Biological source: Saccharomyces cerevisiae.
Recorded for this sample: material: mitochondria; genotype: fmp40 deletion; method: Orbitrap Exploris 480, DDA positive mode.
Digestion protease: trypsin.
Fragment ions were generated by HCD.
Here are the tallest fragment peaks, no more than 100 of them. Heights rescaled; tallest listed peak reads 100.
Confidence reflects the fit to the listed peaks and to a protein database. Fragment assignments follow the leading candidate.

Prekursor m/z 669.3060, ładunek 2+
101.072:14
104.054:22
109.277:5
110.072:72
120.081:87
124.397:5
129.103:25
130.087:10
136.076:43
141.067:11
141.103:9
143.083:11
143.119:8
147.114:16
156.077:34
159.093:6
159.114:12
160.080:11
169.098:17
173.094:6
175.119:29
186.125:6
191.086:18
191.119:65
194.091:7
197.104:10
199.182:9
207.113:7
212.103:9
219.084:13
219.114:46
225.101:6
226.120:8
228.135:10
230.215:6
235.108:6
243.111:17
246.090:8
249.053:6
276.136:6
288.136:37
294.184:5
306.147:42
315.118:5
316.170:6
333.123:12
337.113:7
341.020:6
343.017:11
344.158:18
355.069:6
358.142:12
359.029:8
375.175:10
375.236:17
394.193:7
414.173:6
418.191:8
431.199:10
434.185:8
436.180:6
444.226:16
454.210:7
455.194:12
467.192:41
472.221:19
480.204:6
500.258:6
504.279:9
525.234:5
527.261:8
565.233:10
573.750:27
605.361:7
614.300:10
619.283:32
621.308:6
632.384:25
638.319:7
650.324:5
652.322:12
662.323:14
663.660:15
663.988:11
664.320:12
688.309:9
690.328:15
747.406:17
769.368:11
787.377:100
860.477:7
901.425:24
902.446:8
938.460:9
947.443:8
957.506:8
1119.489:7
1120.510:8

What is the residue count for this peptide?
12 amino acid residues.

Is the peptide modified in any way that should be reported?
Modifications to report: none.

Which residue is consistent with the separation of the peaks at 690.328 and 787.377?
gap=97.049; residue=proline (P); residue mass=97.053

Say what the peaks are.
156.08 = y1, 243.11 = y2, 344.16 = y3, 472.22 = y4, 619.28 = y5, 690.33 = y6, 787.38 = y7, 394.19 = y7 2+, 901.43 = y8, 1119.49 = y10, 219.11 = b2, 306.15 = b3, 225.10 = y2-H2O, 454.21 = y4-H2O, 455.19 = y4-NH3, 769.37 = y7-H2O, 288.14 = b3-H2O, 191.12 = a2, 141.10 = internal PA-CO, 169.10 = internal PA, 207.11 = internal FS-CO, 212.10 = internal NP, 235.11 = internal FS, 246.09 = internal MN, 276.14 = internal FQ, 316.17 = internal PAF, 333.12 = internal SMN, 444.23 = internal PAFQ, 101.07 = imm Q, 104.05 = imm M, 110.07 = imm H, 120.08 = imm F

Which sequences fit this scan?
AFSMNPAFQTSH (0.99)

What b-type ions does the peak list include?
b2 and b3.

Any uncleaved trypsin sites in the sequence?
Zero missed sites.